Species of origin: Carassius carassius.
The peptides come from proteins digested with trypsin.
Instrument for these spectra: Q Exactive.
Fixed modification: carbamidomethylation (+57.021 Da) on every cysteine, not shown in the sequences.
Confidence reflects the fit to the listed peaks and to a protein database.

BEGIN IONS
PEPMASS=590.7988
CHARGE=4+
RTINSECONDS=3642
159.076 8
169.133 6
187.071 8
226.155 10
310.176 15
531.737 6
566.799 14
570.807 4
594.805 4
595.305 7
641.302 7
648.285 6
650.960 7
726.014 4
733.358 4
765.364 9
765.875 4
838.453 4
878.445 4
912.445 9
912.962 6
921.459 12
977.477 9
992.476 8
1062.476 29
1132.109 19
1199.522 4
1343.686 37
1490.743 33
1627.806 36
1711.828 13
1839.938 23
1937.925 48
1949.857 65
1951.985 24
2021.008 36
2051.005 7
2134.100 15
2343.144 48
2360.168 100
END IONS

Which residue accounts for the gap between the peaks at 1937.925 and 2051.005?
The gap amounts to 113.080; the matching residue is leucine or isoleucine (L/I) at residue mass 113.084.

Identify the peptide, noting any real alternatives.
KIS(ph)PVQHFHRPDMGINIYK
Estimated probability: 99%

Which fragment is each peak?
{"2360.168": "precursor", "1937.925": "b16", "1343.686": "y11", "2021.008": "y17-H3PO4", "1627.806": "y13", "1490.743": "y12", "1951.985": "y16", "1839.938": "b16-H3PO4", "310.176": "y2", "2134.100": "y18-H3PO4", "912.445": "b15++", "595.305": "y10-NH3++", "2051.005": "b17", "878.445": "y14++", "733.358": "b6", "838.453": "y7", "594.805": "y10-H2O++"}

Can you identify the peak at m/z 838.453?
m/z 838.453 is assigned as y7, that is, the last 7 residues (MGINIYK), charge 1+.